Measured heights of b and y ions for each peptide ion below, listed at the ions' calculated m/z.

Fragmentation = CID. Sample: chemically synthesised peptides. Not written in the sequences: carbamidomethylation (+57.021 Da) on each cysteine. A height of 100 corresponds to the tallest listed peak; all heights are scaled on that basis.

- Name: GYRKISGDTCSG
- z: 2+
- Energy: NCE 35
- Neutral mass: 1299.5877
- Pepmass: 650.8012
#M/Z;RA;ion
323.102;14;y3
377.193;16;b3
424.150;19;y4
439.230;7;b8 2+
462.708;2;y9 2+
489.754;8;b9 2+
505.288;15;b4
539.177;7;y5
540.759;6;y10 2+
569.769;63;b10 2+
596.198;29;y6
613.285;42;b11 2+
618.372;52;b5
622.290;7;y11 2+
683.230;19;y7
705.404;19;b6
762.426;9;b7
796.314;7;y8
877.453;100;b8
924.409;10;y9
978.500;17;b9
1080.510;2;y10
1138.531;2;b10

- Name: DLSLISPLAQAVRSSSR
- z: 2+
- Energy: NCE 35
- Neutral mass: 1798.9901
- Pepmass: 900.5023
#M/Z;RA;ion
316.150;1;b3
429.234;1;b4
436.215;2;y4
586.331;3;y11 2+
629.350;3;b6
686.389;2;y13 2+
742.931;2;y14 2+
762.422;1;y7
786.447;4;y15 2+
842.989;100;y16 2+
1171.654;2;y11
1258.686;3;y12
1364.790;1;b13
1625.886;2;b16

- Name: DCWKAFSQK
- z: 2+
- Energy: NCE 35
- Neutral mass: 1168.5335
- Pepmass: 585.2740
#M/Z;RA;ion
275.171;3;y2
276.065;18;b2
354.706;1;y6 2+
362.203;17;y3
448.192;10;b7 2+
462.144;7;b3
509.272;18;y4
527.761;100;y8 2+
580.309;11;y5
590.239;2;b4
661.276;9;b5
708.404;33;y6
808.345;12;b6
894.483;34;y7
895.377;19;b7
1023.435;6;b8

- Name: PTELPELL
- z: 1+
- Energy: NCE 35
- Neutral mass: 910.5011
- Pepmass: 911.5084
#M/Z;RA;ion
328.150;6;b3
441.234;26;b4
471.281;84;y4
538.287;4;b5
584.365;13;y5
667.330;23;b6
713.408;2;y6
780.414;100;b7
814.456;1;y7

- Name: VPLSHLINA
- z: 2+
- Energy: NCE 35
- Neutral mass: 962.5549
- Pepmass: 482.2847
#M/Z;RA;ion
197.128;5;b2
204.098;24;y2
267.655;1;b5 2+
284.166;1;y5 2+
310.213;4;b3
317.182;10;y3
324.197;3;b6 2+
327.682;2;y6 2+
380.739;7;b7 2+
384.224;2;y7 2+
397.245;4;b4
430.266;9;y4
432.751;81;y8 2+
437.761;100;b8 2+
534.303;4;b5
567.325;2;y5
647.388;17;b6
654.357;2;y6
760.472;58;b7
767.441;10;y7
864.494;4;y8
874.515;5;b8

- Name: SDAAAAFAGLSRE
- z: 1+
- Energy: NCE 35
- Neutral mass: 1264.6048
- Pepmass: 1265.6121
#M/Z;RA;ion
632.336;1;y6
762.342;2;b9
779.405;1;y7
850.442;2;y8
921.479;1;y9
992.516;1;y10
1063.553;100;y11
1118.559;8;b12

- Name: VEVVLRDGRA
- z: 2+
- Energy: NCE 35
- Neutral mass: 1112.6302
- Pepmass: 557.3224
#M/Z;RA;ion
229.118;14;b2
303.178;74;y3
328.187;9;b3
393.733;3;y7 2+
418.204;22;y4
427.255;4;b4
434.748;3;b8 2+
443.267;61;y8 2+
507.788;4;y9 2+
512.799;34;b9 2+
540.339;12;b5
696.440;18;b6
811.467;100;b7
868.489;9;b8
885.526;1;y8

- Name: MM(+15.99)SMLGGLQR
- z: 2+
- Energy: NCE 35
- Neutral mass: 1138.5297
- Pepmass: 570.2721
#M/Z;RA;ion
175.119;7;y1
279.083;29;b2
303.178;10;y2
366.115;14;b3
387.718;3;y7 2+
416.262;8;y3
431.234;3;y8 2+
473.283;25;y4
497.156;19;b4
504.752;20;y9 2+
530.305;100;y5
610.240;31;b5
643.389;83;y6
667.261;15;b6
724.283;7;b7
774.429;27;y7
837.367;7;b8
861.461;68;y8
965.425;12;b9
1008.497;5;y9

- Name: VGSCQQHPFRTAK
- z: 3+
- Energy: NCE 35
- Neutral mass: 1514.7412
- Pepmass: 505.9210
#M/Z;RA;ion
157.097;2;b2
244.129;3;b3
360.214;10;y6 2+
428.743;3;y7 2+
447.698;39;b8 2+
492.772;3;y8 2+
556.802;5;y9 2+
636.817;21;y10 2+
680.333;56;y11 2+
685.325;8;b12 2+
708.844;100;y12 2+
719.420;5;y6
797.336;2;b7

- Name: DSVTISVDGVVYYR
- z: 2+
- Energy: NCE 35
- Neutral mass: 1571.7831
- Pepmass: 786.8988
#M/Z;RA;ion
302.135;5;b3
338.182;9;y2
403.182;12;b4
436.219;9;y7 2+
485.753;5;y8 2+
501.246;53;y3
516.266;23;b5
529.269;6;y9 2+
600.314;55;y4
603.298;11;b6
636.335;12;y11 2+
685.869;27;y12 2+
699.382;29;y5
702.367;27;b7
729.385;35;y13 2+
756.404;82;y6
817.394;18;b8
871.431;61;y7
874.415;11;b9
970.499;24;y8
973.484;36;b10
1057.531;100;y9
1072.552;30;b11
1170.615;18;y10
1235.615;11;b12
1271.663;9;y11
1370.731;3;y12
1398.679;14;b13

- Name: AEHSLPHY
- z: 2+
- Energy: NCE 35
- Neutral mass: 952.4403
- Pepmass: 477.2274
#M/Z;RA;ion
182.081;2;y1
201.087;2;b2
319.140;5;y2
338.146;10;b3
377.188;100;y6 2+
386.690;43;b7 2+
416.193;14;y3
425.178;5;b4
441.709;5;y7 2+
529.277;4;y4
538.262;6;b5
616.309;21;y5
635.315;2;b6
753.368;7;y6
772.374;3;b7

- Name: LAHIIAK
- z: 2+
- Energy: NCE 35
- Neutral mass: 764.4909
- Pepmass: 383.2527
#M/Z;RA;ion
147.113;5;y1
185.128;12;b2
218.150;4;y2
222.663;1;y4 2+
291.192;100;y5 2+
310.200;3;b6 2+
322.187;10;b3
326.711;22;y6 2+
331.234;8;y3
435.271;8;b4
444.318;15;y4
548.355;5;b5
581.377;35;y5
619.393;13;b6
652.414;9;y6

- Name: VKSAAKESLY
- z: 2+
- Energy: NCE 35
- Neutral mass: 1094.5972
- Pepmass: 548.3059
#M/Z;RA;ion
182.081;7;y1
228.171;22;b2
229.142;2;b5 2+
295.165;3;y2
315.203;7;b3
357.711;2;b7 2+
382.197;1;y3
386.240;5;b4
434.724;1;y8 2+
457.277;41;b5
498.772;24;y9 2+
511.240;3;y4
585.372;5;b6
639.335;6;y5
710.372;11;y6
714.414;3;b7
781.409;13;y7
801.446;4;b8
868.441;100;y8
914.531;12;b9